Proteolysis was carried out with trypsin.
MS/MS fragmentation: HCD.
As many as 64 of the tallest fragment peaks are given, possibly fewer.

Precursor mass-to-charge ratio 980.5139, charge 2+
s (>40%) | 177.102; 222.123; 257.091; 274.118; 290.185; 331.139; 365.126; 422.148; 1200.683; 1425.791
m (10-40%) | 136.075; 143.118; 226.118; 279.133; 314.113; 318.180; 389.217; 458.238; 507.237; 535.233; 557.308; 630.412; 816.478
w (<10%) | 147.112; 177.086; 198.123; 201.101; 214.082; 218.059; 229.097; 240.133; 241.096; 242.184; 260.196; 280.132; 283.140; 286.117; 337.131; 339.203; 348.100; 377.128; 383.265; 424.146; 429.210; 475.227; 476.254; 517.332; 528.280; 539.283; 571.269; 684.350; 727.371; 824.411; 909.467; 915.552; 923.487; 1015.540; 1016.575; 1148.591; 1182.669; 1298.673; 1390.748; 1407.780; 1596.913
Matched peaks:
  147.112 y1
  177.102 a1
  242.184 y2-H2O
  260.196 y2
  331.139 C(+57.02)GL internal
  337.131 a2
  339.203 LPQ internal
  365.126 b2
  422.148 b3
  507.237 a4
  517.332 y5
  535.233 b4
  571.269 PSTVGE internal
  630.412 y6
  816.478 y8
  915.552 y9
  1182.669 y12-H2O
  1200.683 y12
  1407.780 y14-H2O
  1425.791 y14
Possible identities:
1. (+57.02)-FC(+57.02)GLPQPSTVGELGTVLK (confidence 90%)
Modified residues: carbamidomethylation on the N-terminus and carbamidomethylation on C2
Elemental formula: C87H142N22O27S
Theoretical neutral mass: 1959.0135 Da
Precursor mass error: -0.2 ppm
Cleavages seen: 10 of 17
Precursor neutral mass: 1959.013 Da